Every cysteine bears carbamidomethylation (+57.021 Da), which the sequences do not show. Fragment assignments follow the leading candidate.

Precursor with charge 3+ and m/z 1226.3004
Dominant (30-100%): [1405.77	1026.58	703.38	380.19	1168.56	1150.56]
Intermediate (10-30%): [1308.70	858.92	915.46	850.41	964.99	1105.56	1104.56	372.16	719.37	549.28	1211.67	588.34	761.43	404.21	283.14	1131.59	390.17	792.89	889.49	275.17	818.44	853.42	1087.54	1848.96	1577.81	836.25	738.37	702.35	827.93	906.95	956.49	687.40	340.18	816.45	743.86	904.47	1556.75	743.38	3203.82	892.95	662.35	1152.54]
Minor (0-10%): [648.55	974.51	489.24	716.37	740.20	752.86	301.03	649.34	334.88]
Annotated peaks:
- y3, 275.17
- int(PGQ), 283.14
- int(PIE), 340.18
- b3-H2O, 372.16
- int(PPGQ), 380.19
- b3, 390.17
- y4, 404.21
- b4, 489.24
- int(PHTVN), 549.28
- y6, 588.34
- y7, 687.40
- y14^2+, 703.38
- b6, 716.37
- b13-H2O^2+, 743.38
- b13-NH3^2+, 743.86
- b14-H2O^2+, 792.89
- y8, 816.45
- b15-NH3^2+, 850.41
- b7, 853.42
- b15^2+, 858.92
- b16-NH3^2+, 906.95
- b16^2+, 915.46
- b17-NH3^2+, 956.49
- b17^2+, 964.99
- y10, 1026.58
- b10-H2O, 1150.56
- b10, 1168.56
- y12, 1211.67
- y13, 1308.70
- y14, 1405.77
Peptide call: ELM(+15.99)VQVHDTVPHTVNIVTAGNPPGQPIEVALEAGK
Match confidence: very strong
Next best: none in contention
Modified residues: oxidation on M3; Molecular formula: C161H262N44O52S; Calculated mass: 3675.8930 Da; Precursor mass error: -3.7 ppm; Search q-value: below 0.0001; Protein: Plastocyanin-like domain-containing protein (NITMOv2_3660, A0A0K2GHG0); Location: 1006-1040; Protein's organism: Nitrospira moscoviensis

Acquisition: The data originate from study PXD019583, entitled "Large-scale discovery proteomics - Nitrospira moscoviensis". Sample source (organism): Nitrospira moscoviensis. The sample: run type: fraction series; strain: M-1; genome: NZ_CP011801.1; material: cells; medium: NOB mineral salts medium with nitrite; setting: membrane bioreactor, steady state; extract: soluble protein fraction, high pH reversed-phase fractionated; fraction: high pH fraction 6. enzyme=trypsin. MS instrument: Q Exactive.